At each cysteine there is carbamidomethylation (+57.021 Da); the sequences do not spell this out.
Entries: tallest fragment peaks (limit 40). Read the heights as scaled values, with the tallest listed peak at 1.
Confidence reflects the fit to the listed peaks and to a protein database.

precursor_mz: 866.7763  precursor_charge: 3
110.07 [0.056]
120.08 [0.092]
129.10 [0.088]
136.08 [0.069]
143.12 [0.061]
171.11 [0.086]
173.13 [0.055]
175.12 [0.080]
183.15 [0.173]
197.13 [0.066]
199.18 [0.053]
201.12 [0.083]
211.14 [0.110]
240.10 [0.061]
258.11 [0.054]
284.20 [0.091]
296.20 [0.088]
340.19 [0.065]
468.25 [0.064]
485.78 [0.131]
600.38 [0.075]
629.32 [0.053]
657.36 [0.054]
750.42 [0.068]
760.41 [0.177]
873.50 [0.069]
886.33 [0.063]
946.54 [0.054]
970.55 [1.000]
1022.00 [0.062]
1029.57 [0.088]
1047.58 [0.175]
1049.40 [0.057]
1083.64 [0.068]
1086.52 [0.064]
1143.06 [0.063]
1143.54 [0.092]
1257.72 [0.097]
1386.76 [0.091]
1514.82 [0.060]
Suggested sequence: ISILEIELQRPDFWDNPEGAQK [about even]
Labelled peaks: imm(F) (120.08); y1-H2O (129.10); a2 (173.13); b2 (201.12); b3-H2O (296.20); y6 (629.32); y17++ (1022.00); y18++ (1086.52); y19++ (1143.06)

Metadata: Enzyme: trypsin. Instrument: Orbitrap Exploris 480 (fragmentation by HCD).